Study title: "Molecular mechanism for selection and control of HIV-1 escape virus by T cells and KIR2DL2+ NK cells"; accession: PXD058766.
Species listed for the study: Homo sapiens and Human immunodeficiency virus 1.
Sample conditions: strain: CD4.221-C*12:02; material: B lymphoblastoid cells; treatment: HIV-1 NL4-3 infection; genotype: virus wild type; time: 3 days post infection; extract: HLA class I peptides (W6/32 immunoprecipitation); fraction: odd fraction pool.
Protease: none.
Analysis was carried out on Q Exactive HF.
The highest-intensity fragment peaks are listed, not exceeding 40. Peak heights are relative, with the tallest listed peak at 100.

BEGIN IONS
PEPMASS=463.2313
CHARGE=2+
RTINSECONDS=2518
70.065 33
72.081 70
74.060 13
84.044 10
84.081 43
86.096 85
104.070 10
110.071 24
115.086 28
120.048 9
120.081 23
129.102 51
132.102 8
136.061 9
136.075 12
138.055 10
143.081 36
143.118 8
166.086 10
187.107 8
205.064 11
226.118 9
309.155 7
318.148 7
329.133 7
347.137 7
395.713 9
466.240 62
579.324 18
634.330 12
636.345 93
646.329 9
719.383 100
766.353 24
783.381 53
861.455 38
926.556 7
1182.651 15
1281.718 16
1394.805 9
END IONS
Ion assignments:
719.383  y7-CH4SO
636.345  y6
86.096  L/I immonium
466.240  y4
783.381  y7
143.081  b2
115.086  a2
766.353  y7-NH3
120.081  F immonium
579.324  y5
205.064  int. M[+15.9949]G
166.086  y1
226.118  b3-CH4SO
318.148  int. M[+15.9949]GL
347.137  b4
Match: AAM[+15.9949]GLGRSF, probability 0.99
Modifications: oxidation on M3
Formula: C39H64N12O12S
Monoisotopic mass: 924.4487 Da
Error: -0.7 ppm
Matched intensity: 56%
Backbone bonds with an ion: 5 of 8
Protein's organism: Homo sapiens
Residues the ladder does not order: G6-S8